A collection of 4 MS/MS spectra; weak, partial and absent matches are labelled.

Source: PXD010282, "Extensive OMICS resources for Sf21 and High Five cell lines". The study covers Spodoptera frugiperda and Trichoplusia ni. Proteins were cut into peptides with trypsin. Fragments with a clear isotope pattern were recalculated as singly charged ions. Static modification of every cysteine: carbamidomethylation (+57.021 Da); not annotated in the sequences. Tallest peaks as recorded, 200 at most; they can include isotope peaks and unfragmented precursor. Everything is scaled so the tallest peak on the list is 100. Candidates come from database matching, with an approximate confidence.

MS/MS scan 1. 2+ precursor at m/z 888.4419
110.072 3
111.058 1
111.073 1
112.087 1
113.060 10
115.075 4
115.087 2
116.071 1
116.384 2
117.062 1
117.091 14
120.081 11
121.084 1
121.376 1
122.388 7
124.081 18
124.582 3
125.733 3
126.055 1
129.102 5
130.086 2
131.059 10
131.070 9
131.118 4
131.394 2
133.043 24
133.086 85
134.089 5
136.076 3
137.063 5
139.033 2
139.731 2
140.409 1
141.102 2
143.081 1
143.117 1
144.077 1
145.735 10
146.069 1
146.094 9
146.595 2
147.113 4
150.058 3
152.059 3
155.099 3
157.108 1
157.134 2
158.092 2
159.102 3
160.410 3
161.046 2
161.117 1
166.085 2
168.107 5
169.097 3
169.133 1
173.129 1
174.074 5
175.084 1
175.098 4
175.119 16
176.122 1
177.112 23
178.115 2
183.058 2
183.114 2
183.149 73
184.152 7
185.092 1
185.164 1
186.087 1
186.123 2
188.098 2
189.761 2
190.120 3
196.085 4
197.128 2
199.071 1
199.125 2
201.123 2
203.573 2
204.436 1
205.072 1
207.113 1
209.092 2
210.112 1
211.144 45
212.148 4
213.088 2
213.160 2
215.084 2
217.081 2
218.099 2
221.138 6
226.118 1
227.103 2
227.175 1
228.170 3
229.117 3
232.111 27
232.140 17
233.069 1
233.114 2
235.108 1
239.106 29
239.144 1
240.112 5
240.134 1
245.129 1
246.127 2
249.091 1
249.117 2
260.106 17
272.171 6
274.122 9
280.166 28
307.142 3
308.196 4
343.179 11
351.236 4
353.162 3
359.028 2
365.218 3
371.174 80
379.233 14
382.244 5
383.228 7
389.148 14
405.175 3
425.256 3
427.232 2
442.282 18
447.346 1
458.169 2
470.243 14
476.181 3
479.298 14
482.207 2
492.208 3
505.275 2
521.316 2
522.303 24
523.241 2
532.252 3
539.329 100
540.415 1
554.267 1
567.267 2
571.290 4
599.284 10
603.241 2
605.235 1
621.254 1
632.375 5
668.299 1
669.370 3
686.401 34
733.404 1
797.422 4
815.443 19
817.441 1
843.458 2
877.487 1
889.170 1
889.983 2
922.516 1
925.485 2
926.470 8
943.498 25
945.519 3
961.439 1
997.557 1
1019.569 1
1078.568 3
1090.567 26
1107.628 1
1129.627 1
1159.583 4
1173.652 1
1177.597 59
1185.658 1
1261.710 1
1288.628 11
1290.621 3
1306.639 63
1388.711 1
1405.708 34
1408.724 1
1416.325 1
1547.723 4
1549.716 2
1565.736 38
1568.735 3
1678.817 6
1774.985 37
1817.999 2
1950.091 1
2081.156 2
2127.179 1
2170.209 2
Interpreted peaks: -
Top hit: no reliable match

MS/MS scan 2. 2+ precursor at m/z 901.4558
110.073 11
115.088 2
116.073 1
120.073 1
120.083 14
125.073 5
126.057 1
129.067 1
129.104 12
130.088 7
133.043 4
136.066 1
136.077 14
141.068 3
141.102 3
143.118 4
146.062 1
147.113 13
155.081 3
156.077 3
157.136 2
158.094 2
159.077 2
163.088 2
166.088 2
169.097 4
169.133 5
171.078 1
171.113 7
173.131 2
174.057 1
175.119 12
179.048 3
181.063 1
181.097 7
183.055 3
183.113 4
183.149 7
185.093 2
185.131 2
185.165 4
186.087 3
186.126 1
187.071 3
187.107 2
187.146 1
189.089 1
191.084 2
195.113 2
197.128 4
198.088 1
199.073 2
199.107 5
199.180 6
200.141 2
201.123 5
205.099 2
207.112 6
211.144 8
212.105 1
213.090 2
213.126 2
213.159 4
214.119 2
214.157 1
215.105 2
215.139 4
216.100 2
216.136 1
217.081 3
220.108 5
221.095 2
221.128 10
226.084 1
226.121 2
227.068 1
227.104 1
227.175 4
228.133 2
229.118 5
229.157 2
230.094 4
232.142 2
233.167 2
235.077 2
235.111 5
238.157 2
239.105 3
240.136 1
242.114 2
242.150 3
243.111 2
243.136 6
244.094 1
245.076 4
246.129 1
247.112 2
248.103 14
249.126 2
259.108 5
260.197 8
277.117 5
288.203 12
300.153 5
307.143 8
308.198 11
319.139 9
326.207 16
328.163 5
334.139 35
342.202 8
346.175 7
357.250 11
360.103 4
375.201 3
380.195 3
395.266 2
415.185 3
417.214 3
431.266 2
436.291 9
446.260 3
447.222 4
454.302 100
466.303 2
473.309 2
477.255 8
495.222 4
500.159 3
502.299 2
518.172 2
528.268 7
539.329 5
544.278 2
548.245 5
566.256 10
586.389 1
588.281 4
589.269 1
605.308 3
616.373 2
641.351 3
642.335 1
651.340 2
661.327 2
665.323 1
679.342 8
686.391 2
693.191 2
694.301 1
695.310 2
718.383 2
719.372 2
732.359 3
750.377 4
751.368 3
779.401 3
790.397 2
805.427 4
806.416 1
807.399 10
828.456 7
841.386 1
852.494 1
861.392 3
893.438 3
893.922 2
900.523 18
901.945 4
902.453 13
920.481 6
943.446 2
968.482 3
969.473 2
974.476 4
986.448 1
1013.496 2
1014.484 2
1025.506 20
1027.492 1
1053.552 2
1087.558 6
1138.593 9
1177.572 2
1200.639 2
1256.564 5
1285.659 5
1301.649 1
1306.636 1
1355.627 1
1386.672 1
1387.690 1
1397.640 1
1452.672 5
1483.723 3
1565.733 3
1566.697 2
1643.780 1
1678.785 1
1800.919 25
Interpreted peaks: -
Top hit: unassigned

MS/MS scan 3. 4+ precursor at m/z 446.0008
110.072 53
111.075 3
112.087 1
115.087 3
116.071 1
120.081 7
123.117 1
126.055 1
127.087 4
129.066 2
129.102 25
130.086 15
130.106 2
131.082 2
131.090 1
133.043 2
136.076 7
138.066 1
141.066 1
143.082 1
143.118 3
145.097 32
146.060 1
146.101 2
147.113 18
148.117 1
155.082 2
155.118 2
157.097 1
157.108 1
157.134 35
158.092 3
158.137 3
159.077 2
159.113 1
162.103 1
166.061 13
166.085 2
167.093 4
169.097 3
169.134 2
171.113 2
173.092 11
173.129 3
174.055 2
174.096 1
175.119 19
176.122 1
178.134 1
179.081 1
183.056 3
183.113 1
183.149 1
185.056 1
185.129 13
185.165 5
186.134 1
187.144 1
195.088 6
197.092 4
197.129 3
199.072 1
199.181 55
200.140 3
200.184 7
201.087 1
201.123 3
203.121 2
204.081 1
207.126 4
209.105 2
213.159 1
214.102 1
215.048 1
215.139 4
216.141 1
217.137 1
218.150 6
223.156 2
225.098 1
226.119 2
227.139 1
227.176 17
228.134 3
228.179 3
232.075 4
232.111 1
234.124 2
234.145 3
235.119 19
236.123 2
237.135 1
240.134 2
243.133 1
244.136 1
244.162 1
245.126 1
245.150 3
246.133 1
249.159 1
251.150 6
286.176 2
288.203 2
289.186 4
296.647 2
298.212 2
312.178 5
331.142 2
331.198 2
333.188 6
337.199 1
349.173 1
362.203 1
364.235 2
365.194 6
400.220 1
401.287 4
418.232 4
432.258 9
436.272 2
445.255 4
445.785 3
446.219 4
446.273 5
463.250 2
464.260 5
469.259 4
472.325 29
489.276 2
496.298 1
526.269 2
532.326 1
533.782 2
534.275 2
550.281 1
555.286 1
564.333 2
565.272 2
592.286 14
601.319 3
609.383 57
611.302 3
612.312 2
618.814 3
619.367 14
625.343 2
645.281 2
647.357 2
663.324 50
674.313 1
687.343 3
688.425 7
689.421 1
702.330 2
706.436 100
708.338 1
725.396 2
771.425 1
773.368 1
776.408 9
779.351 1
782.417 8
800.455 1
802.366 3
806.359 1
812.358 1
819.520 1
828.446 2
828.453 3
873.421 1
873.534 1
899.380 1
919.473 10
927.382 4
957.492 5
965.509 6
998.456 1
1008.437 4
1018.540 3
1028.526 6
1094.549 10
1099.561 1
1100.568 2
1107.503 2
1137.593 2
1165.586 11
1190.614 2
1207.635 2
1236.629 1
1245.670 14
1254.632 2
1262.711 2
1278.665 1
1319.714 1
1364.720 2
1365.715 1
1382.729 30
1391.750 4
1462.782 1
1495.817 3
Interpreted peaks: -
Top hit: unassigned

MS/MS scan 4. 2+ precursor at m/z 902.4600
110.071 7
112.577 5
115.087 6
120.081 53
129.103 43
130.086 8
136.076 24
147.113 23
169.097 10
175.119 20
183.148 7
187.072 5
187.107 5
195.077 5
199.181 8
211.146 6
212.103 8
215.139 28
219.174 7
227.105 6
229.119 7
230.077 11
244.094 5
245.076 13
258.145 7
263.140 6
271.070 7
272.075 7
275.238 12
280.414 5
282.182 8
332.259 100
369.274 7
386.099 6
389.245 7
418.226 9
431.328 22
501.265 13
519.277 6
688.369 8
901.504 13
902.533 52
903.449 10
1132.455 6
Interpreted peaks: -
Top hit: none found